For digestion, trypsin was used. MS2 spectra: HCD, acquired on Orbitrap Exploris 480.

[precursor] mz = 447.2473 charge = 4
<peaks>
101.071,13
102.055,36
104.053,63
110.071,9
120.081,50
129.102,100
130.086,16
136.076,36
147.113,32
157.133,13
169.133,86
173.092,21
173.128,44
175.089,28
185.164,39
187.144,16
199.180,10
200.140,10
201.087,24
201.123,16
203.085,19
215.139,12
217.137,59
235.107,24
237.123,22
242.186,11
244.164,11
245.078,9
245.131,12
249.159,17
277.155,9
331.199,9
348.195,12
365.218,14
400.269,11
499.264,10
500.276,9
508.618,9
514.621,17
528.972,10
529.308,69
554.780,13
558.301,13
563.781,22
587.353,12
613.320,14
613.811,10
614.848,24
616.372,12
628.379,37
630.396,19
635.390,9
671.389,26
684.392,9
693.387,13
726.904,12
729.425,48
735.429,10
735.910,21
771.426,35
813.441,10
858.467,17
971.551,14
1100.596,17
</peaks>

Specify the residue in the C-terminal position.
K (lysine).

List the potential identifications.
LMAELKELETVERPK (0.99)

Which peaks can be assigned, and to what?
| m/z | ion |
|---|---|
| 129.102 | y1-H2O |
| 529.308 | y4 |
| 104.053 | imm(M) |
| 217.137 | a2 |
| 729.425 | y6 |
| 628.379 | y5 |
| 102.055 | imm(E) |
| 771.426 | y13++ |
| 147.113 | y1 |
| 671.389 | y11++ |
| 614.848 | y10++ |
| 735.910 | y12++ |
| 1100.596 | y9 |
| 858.467 | y7 |
| 514.621 | y13+++ |
| 130.086 | y1-NH3 |
| 971.551 | y8 |
| 365.218 | y6++ |
| 558.301 | b5 |
| 726.904 | y12-H2O++ |
| 245.131 | b2 |
| 400.269 | y3 |
| 244.164 | y2 |

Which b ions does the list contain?
b2 and b5.

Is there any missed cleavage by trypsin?
The peptide has 1, after K6.